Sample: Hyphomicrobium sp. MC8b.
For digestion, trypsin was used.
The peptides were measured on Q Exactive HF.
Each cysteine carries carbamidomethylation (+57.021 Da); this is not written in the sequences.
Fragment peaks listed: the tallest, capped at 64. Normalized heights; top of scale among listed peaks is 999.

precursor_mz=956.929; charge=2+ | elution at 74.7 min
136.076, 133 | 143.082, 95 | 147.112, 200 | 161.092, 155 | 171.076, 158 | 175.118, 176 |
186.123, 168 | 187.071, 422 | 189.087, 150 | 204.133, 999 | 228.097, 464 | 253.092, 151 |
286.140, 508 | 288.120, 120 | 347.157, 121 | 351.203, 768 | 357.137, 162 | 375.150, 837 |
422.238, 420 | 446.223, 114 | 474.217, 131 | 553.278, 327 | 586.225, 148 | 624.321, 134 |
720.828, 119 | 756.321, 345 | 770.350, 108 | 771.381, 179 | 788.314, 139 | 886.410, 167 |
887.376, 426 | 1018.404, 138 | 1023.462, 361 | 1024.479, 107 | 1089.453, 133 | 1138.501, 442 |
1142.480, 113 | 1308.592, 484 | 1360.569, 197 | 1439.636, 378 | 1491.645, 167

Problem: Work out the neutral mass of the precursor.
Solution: 1911.843 Da, from (m/z − 1.00728) × 2.

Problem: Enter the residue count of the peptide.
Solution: 18 residues in total.

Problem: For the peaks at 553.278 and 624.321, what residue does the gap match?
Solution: A residue mass of 71.037, that of alanine (A), matches the observed gap of 71.043.

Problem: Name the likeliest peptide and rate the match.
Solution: STGEVMGIDHDFAMAFGK
Assignment confidence: 99%

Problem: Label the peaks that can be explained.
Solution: y1 = 147.11 | a2 = 161.09 | b2-H2O = 171.08 | y2-H2O = 186.12 | int. GE = 187.07 | b2 = 189.09 | y2 = 204.13 | b3-H2O = 228.10 | int. DH = 253.09 | int. GEV = 286.14 | int. TGE = 288.12 | a4 = 347.16 | y3 = 351.20 | b4-H2O = 357.14 | b4 = 375.15 | y4 = 422.24 | a5 = 446.22 | b5 = 474.22 | y5 = 553.28 | y6 = 624.32 | y7 = 771.38 | y8 = 886.41 | y9 = 1023.46 | y10 = 1138.50 | b11 = 1142.48 | y12 = 1308.59 | b13 = 1360.57 | y13 = 1439.64

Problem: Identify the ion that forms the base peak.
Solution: m/z 204.133 = y2; the last 2 residues (GK), charge 1+.

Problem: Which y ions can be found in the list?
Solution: y1, y2, y3, y4, y5, y6, y7, y8, y9, y10, y12 and y13.

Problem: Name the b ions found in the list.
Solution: b2, b4, b5, b11 and b13.